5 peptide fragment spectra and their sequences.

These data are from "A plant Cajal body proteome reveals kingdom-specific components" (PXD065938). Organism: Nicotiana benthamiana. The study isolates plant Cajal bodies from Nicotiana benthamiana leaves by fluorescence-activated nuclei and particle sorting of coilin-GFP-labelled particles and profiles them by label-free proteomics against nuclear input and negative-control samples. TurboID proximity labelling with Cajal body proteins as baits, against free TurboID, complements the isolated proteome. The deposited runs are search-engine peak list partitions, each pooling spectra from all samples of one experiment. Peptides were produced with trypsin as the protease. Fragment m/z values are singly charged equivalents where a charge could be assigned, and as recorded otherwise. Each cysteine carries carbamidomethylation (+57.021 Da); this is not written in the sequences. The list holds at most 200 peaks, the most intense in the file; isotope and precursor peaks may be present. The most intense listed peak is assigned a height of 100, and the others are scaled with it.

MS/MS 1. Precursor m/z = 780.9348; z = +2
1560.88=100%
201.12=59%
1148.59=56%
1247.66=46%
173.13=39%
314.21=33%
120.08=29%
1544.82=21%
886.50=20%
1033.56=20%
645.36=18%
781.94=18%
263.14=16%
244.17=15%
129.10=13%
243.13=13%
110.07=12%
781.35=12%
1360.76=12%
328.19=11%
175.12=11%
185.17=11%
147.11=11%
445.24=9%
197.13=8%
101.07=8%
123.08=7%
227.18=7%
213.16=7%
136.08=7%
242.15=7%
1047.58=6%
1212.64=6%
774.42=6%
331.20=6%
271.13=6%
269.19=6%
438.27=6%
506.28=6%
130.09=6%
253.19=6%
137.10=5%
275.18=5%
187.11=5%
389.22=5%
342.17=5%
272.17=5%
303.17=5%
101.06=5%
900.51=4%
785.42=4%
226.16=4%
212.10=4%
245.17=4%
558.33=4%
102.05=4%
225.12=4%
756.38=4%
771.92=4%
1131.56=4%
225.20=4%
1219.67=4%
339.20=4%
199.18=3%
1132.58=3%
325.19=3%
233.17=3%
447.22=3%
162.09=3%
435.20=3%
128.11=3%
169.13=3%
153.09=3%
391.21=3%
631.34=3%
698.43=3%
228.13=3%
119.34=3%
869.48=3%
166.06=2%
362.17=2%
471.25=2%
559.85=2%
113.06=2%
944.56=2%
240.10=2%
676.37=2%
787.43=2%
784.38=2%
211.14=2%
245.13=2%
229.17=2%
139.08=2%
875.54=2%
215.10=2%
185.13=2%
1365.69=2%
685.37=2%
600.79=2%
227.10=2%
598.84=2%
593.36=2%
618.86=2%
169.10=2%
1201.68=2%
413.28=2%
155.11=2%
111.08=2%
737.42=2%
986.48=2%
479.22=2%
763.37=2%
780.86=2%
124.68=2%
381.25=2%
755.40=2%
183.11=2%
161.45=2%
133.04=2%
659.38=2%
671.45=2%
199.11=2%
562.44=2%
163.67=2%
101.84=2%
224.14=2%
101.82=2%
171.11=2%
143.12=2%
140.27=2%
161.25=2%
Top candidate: SIIVDFLQSLNSPK
Confidence: 99%
Lower-ranked matches: none found
Precursor neutral mass: 1559.855 Da
Annotation: immonium Q 101.07; immonium F 120.08; y1-H2O 129.10; y1-NH3 130.09; y1 147.11; a2 173.13; b2-H2O 183.11; int(IV-CO) 185.17; int(VD-CO) 187.11; int(II-CO) 199.18; b2 201.12; int(IV) 213.16; int(VD) 215.10; y2-H2O 226.16; int(II) 227.18; int(LN) 228.13; int(LQ) 242.15; y2 244.17; y2 M+1 245.17; b3 314.21; int(IVD) 328.19; y3 331.20; int(VDF) 362.17; int(FLQ) 389.22; b4 413.28; y4 445.24; y5 558.33; y6 645.36; y13++ 737.42; y7-H2O 755.40; y7-NH3 756.38; parent-H2O++ 771.92; y8-NH3 869.48; y8 886.50; y9 1033.56; y10-NH3 1131.56; y10 1148.59; y11 1247.66; y12 1360.76

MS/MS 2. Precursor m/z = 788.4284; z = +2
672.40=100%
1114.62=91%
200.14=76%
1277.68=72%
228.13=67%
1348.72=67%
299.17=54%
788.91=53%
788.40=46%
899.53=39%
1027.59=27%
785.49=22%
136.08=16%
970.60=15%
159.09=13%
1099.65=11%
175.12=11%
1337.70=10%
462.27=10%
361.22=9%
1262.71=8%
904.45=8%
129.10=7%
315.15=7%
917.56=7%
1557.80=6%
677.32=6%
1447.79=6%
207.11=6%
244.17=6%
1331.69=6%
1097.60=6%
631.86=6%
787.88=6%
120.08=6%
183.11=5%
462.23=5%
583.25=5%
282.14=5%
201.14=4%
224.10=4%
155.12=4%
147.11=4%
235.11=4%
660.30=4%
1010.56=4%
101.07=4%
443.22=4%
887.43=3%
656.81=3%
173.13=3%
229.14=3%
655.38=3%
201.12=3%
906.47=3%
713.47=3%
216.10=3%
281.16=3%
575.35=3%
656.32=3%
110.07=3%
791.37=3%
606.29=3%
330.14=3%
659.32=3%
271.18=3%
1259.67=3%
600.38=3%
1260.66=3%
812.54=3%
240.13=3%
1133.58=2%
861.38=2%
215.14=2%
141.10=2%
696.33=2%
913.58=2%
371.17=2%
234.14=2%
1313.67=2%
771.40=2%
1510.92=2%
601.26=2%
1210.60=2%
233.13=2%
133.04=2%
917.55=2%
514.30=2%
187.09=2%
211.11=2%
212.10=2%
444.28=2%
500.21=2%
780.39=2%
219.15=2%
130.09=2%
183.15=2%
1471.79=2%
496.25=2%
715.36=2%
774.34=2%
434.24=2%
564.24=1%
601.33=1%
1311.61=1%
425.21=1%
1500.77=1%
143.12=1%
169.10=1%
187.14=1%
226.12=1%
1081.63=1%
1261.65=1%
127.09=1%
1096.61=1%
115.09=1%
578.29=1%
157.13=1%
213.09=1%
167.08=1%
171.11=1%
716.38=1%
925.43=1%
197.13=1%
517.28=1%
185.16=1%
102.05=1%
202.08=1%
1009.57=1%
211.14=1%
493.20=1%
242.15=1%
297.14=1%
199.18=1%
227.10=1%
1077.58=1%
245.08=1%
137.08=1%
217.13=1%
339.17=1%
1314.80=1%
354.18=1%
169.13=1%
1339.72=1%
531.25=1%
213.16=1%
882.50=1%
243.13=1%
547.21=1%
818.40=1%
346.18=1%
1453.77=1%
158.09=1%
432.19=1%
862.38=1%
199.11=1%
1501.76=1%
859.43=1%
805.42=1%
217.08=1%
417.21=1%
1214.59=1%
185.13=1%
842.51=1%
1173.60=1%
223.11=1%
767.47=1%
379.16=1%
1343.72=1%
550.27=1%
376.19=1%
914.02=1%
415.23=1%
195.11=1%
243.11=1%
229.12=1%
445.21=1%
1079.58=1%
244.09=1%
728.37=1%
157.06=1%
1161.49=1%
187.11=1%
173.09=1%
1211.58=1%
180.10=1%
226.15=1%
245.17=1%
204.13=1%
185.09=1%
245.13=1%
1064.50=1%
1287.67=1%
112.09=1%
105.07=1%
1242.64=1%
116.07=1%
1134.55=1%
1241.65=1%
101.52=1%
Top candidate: NIAYSQNLPITSVR
Confidence: 99%
Lower-ranked matches: none found
Precursor neutral mass: 1574.842 Da
Annotation: immonium Q 101.07; immonium R-NH3 112.09; immonium Y 136.08; immonium Y M+1 137.08; int(IA-CO) 157.13; y1-NH3 158.09; int(SV-H2O) 169.10; y1 175.12; int(LP-CO) 183.15; int(IA) 185.13; int(SV) 187.11; int(IT-CO) 187.14; int(IT-H2O) 197.13; a2 200.14; a2 M+1 201.14; int(AY-CO) 207.11; b2-NH3 211.11; int(LP) 211.14; int(IT) 215.14; int(SQ) 216.10; b2 228.13; b2 M+1 229.14; int(AY) 235.11; int(QN) 243.11; a3 271.18; b3-H2O 281.16; b3-NH3 282.14; b3 299.17; int(SQN) 330.14; y3 361.22; int(YSQ) 379.16; a4 434.24; int(SQNL) 443.22; b4-NH3 445.21; b4 462.23; y4 462.27; int(YSQN) 493.20; y9++ 514.30; b5-H2O 531.25; y5 575.35; y6-NH3 655.38; b6-H2O 659.32; b6-NH3 660.30; y6 672.40; b6 677.32; y7-H2O 767.47; b7-NH3 774.34; y7 785.49; b7 791.37; y8-NH3 882.50; b8-NH3 887.43; y8 899.53; b8 904.45; y9-H2O 1009.57; y9-NH3 1010.56; y9 1027.59; y10-H2O 1096.61; y10-NH3 1097.60; y10 1114.62; y11-H2O 1259.67; y11-NH3 1260.66; y11 1277.68; y12-NH3 1331.69; y12 1348.72

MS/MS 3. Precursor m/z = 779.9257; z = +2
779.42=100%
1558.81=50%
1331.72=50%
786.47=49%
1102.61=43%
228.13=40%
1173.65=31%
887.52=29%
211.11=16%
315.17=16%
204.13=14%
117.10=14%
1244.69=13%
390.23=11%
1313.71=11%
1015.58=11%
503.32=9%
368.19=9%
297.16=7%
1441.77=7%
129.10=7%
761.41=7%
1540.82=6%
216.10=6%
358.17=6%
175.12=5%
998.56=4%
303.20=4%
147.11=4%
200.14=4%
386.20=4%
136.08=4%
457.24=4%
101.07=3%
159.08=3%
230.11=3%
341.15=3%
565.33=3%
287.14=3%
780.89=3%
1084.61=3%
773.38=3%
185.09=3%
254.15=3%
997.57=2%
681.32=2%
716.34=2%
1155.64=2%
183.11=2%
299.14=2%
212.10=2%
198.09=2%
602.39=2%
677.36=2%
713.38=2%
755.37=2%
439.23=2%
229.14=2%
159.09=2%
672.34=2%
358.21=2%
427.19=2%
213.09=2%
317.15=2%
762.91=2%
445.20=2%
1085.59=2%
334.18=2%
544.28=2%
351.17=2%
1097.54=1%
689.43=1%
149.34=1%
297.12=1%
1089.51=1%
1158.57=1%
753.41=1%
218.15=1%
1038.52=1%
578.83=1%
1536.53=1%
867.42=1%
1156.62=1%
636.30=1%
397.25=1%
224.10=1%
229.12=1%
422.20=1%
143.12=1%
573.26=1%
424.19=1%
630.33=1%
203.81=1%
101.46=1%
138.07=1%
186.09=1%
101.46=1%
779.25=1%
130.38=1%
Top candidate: VQSAASQTPSVLSVGK
Confidence: 99%
Lower-ranked matches: none found
Precursor neutral mass: 1557.837 Da
Annotation: immonium Q 101.07; y1-H2O 129.10; y1 147.11; int(SA) 159.08; int(PS) 185.09; int(QS-H2O) 198.09; a2 200.14; y2 204.13; b2-NH3 211.11; int(QT-H2O) 212.10; int(QS) 216.10; b2 228.13; b2 M+1 229.14; int(QT) 230.11; int(QSA) 287.14; b3-H2O 297.16; int(SQT-H2O) 299.14; y3 303.20; b3 315.17; int(SQT) 317.15; int(QSAA) 358.17; a4 358.21; b4-H2O 368.19; b4 386.20; y4 390.23; int(PSVL) 397.25; b5-H2O 439.23; b5 457.24; y5 503.32; b6 544.28; y6 602.39; b7 672.34; y7 689.43; b8-H2O 755.37; b8 773.38; y8 786.47; y9 887.52; y10-H2O 997.57; y10-NH3 998.56; y10 1015.58; b11-H2O 1038.52; y11-H2O 1084.61; y11-NH3 1085.59; y11 1102.61; y12-H2O 1155.64; y12-NH3 1156.62; y12 1173.65; y13 1244.69; y14-H2O 1313.71; y14 1331.72; y15-H2O 1441.77

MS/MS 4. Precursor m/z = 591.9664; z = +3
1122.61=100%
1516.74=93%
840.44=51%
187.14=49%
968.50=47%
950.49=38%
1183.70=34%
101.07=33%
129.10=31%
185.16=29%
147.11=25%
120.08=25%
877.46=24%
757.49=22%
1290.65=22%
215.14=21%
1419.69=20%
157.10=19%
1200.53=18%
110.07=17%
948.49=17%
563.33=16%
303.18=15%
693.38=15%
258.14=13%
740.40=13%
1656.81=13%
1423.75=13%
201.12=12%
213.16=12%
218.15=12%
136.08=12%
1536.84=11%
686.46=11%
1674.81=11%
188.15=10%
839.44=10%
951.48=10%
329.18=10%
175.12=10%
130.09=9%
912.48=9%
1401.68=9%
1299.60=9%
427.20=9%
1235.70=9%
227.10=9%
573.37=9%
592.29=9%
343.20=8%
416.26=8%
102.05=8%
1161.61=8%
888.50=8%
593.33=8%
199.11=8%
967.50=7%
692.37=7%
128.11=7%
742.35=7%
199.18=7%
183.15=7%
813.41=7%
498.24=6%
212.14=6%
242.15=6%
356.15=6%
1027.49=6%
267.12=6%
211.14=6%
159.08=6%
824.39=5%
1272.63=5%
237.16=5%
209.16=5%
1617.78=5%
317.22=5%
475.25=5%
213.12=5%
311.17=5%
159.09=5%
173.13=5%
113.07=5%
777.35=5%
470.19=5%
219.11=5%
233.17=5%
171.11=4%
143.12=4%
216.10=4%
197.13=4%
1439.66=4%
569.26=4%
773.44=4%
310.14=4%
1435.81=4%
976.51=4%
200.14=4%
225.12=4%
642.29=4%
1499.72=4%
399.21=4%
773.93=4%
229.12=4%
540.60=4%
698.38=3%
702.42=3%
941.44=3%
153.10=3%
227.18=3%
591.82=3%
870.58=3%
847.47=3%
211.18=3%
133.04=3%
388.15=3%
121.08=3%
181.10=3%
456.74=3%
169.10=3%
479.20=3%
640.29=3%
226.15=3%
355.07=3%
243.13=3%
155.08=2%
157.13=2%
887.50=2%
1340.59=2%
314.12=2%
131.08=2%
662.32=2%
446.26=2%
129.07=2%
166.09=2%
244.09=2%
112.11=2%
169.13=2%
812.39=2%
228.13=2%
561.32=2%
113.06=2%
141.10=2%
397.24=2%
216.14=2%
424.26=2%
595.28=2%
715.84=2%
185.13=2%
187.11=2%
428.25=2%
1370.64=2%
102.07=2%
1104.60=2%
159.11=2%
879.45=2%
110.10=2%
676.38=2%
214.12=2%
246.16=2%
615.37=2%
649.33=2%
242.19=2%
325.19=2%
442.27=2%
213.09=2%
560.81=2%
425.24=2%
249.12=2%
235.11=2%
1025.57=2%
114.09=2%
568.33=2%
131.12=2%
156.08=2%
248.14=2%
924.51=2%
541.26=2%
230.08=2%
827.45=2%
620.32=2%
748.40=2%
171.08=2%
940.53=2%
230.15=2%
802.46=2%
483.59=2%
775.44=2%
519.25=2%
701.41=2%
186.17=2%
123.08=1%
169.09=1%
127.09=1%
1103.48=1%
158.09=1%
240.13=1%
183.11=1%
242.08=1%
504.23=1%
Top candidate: VGTPEENVAHFFEVAK
Confidence: 99%
Lower-ranked matches: none found
Precursor neutral mass: 1772.877 Da
Annotation: immonium E 102.05; immonium H 110.07; immonium F 120.08; immonium F M+1 121.08; a2 129.10; y1-NH3 130.09; y1 147.11; b2 157.10; y3++ 159.11; y2-H2O 200.14; y2-NH3 201.12; y2 218.15; a3 230.15; b3-H2O 240.13; b3 258.14; y3 317.22; int(PEE) 356.15; y4-H2O 428.25; y4 446.26; int(PEEN) 470.19; int(PEENV) 569.26; int(PEENVA) 640.29; y6 740.40; y7 877.46; y8 948.49; y10 1161.61; y11-H2O 1272.63; y11 1290.65; y12-H2O 1401.68; y12 1419.69; b13-H2O 1439.66; y13-NH3 1499.72; y13 1516.74; y14 1617.78; y15-H2O 1656.81; y15 1674.81

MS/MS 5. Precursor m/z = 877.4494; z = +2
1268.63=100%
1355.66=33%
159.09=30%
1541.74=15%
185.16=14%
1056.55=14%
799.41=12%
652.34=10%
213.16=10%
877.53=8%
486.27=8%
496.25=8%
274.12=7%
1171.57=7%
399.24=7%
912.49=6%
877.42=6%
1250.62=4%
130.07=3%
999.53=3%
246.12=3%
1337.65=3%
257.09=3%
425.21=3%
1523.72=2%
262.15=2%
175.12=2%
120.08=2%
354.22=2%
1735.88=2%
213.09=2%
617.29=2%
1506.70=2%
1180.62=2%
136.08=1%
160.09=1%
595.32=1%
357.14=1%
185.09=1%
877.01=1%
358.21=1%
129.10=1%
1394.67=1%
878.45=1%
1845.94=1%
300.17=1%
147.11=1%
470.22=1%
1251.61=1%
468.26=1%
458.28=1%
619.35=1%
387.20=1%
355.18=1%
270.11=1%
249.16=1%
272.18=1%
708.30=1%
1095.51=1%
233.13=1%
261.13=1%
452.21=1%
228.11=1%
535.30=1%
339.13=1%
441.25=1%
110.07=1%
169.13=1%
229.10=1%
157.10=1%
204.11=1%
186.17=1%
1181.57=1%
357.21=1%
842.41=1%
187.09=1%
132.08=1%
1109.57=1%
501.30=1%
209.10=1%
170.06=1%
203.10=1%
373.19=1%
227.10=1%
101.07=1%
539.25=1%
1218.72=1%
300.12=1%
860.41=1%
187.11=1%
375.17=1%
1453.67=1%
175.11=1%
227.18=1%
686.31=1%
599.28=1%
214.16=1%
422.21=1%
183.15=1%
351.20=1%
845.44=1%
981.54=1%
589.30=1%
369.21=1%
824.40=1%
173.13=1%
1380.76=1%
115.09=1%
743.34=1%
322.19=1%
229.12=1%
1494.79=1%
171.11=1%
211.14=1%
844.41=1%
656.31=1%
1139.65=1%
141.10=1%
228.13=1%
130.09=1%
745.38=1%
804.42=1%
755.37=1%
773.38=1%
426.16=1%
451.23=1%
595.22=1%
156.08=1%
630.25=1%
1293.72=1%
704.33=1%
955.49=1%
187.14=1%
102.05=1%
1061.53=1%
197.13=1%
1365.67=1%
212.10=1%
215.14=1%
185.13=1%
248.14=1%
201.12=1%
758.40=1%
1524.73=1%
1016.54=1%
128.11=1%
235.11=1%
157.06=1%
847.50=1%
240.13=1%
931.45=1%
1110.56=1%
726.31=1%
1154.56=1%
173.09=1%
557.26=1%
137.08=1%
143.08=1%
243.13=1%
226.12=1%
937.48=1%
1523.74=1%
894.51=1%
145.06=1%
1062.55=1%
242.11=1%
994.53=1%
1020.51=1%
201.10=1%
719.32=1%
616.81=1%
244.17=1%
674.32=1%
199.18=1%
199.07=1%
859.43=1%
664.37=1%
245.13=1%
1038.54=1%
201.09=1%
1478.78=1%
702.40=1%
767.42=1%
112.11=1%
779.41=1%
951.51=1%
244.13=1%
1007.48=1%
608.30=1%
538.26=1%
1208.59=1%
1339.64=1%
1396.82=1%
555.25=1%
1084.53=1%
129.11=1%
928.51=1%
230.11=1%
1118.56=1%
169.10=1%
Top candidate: VIWSPDGSLFGVAYSR
Confidence: 99%
Lower-ranked matches: none found
Precursor neutral mass: 1752.884 Da
Annotation: immonium F 120.08; int(GV-CO) 129.10; immonium R 129.11; immonium Y 136.08; immonium Y M+1 137.08; int(GS) 145.06; int(GV) 157.10; immonium W 159.09; immonium W M+1 160.09; int(VA) 171.11; int(SL-CO) 173.13; y1 175.12; int(SP) 185.09; a2 185.16; a2 M+1 186.17; int(SL) 201.12; int(PD) 213.09; b2 213.16; b2 M+1 214.16; int(GVA) 228.13; int(AY) 235.11; y2-NH3 245.13; int(WS-CO) 246.12; y2 262.15; int(PDG) 270.11; int(IW-CO) 272.18; int(WS) 274.12; int(SPD) 300.12; int(IW) 300.17; int(SPDG) 357.14; int(IWS) 387.20; b3 399.24; y3 425.21; a4 458.28; b4-H2O 468.26; int(PDGSL) 470.22; b4 486.27; y4 496.25; y5 595.32; int(PDGSLF) 617.29; y6 652.34; b7 755.37; y7 799.41; b8-H2O 824.40; b8 842.41; y8 912.49; b9-H2O 937.48; b9 955.49; y9 999.53; y10-H2O 1038.54; y10 1056.55; y11-NH3 1154.56; y11 1171.57; y12-H2O 1250.62; y12-NH3 1251.61; y12 1268.63; y13-H2O 1337.65; y13 1355.66; y14-H2O 1523.72; y14-H2O M+1 1524.73; y14 1541.74